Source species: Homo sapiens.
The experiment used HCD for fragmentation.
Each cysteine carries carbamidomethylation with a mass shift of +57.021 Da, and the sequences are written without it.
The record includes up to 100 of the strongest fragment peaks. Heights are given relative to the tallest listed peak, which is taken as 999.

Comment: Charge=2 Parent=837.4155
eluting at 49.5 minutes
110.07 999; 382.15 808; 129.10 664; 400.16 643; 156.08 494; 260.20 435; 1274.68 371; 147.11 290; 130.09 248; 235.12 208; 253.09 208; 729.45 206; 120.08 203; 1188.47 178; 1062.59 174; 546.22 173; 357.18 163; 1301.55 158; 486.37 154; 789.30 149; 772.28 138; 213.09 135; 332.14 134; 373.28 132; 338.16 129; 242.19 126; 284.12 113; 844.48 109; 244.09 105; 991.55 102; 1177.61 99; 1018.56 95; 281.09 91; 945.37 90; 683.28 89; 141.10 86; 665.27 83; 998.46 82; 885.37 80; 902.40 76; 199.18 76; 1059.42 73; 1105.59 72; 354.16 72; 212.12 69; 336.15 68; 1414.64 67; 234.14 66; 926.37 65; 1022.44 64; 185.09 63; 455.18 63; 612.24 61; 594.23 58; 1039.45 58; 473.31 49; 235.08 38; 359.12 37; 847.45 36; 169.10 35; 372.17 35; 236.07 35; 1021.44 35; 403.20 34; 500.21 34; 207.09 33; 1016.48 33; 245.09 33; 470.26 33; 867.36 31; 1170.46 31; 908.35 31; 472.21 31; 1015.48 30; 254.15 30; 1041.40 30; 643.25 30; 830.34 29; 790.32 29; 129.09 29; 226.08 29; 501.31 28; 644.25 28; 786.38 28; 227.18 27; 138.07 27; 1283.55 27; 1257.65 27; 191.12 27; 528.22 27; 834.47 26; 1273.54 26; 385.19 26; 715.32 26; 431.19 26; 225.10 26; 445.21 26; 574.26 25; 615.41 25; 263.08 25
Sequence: FDHPDAFDNELILK
Match confidence: 99%
Close rivals: none in contention
PTMs: none; Calculated mass: 1672.8097 Da; Error: +4.0 ppm; Explained intensity: 73%; Cleavages seen: 11 of 13
Fragment ions: 110.07 is H immonium, 382.15 is b3-H2O, 129.10 is y1-H2O, 400.16 is b3, 260.20 is y2, 1274.68 is y11, 147.11 is y1, 130.09 is y1-NH3, 235.12 is int HP, 253.09 is int DH, 729.45 is y6, 120.08 is F immonium, 1188.47 is b10, 1062.59 is y9, 546.22 is int PDAFD, 357.18 is int NEL, 1301.55 is b11, 486.37 is y4, 213.09 is int PD, 373.28 is y3, 242.19 is y2-H2O, 284.12 is int PDA, 844.48 is y7, 244.09 is int NE, 991.55 is y8, 1177.61 is y10, 945.37 is b8, 683.28 is b6, 665.27 is b6-H2O, 199.18 is int LI-CO, 1059.42 is b9, 1414.64 is b12, 185.09 is int PD-CO, 612.24 is b5, 594.23 is b5-H2O, 359.12 is int DNE, 372.17 is a3, 245.09 is b2-H2O, 470.26 is int NELI, 1170.46 is b10-H2O, 1041.40 is b9-H2O, 830.34 is b7, 226.08 is int NE-H2O, 227.18 is int LI, 1283.55 is b11-H2O, 1257.65 is y11-NH3, 431.19 is int PDAF, 225.10 is int DH-CO, 615.41 is y5